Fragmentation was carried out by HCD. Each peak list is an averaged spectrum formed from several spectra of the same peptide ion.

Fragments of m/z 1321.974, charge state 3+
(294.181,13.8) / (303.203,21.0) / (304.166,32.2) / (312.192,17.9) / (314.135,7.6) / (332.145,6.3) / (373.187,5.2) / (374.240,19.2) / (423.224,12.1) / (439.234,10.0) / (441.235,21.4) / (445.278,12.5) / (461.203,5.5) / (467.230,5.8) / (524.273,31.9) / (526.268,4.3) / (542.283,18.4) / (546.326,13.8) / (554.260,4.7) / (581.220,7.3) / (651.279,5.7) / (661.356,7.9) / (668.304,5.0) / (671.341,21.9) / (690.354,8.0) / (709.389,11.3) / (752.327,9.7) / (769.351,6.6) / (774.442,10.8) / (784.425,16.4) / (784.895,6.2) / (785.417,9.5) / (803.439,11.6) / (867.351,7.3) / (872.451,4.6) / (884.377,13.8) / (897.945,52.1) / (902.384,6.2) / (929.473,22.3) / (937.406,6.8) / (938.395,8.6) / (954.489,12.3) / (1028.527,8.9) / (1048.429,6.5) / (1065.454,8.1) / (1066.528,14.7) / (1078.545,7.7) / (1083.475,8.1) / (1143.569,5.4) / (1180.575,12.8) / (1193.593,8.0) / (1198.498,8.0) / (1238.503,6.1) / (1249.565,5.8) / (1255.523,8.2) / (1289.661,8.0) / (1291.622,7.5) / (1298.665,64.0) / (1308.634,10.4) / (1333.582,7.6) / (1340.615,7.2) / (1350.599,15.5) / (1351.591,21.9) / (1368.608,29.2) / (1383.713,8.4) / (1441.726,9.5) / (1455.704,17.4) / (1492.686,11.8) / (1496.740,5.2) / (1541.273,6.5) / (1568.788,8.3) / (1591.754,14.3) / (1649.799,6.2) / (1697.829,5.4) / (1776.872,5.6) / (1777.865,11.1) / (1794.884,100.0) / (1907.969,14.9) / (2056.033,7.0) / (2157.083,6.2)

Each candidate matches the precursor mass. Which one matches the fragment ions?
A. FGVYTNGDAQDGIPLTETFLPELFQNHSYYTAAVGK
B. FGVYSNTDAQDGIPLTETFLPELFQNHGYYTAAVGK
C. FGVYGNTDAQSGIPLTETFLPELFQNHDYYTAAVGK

B. The number of matched b and y ions is 9 for A, 32 for B and 8 for C.

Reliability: 99%
Annotated peaks: 294.181 (int(PLT-H2O)); 303.203 (y3); 304.166 (b3); 312.192 (int(PLT)); 314.135 (int(TET-H2O)); 332.145 (int(TET)); 374.240 (y4); 439.234 (a4); 441.235 (int(PLTE)); 445.278 (y5); 467.230 (b4); 526.268 (a5); 542.283 (int(PLTET)); 546.326 (y6); 554.260 (b5); 651.279 (b6-NH3); 668.304 (b6); 709.389 (y7); 752.327 (b7-NH3); 769.351 (b7); 784.895 (y14^2+); 867.351 (b8-NH3); 872.451 (y8); 884.377 (b8); 897.945 (y16^2+); 929.473 (y9); 937.406 (b9-H2O); 938.395 (b9-NH3); 954.489 (y17^2+); 1066.528 (y10); 1078.545 (y19^2+); 1083.475 (b10); 1180.575 (y11); 1193.593 (y21^2+); 1198.498 (b11); 1238.503 (b12-NH3); 1255.523 (b12); 1289.661 (y23-H2O^2+); 1298.665 (y23^2+); 1308.634 (y12); 1340.615 (a13); 1350.599 (b13-H2O); 1351.591 (b13-NH3); 1368.608 (b13); 1383.713 (y25^2+); 1455.704 (y13); 1496.740 (y27-NH3^2+); 1568.788 (y14); 1697.829 (y15); 1776.872 (y16-H2O); 1777.865 (y16-NH3); 1794.884 (y16); 1907.969 (y17)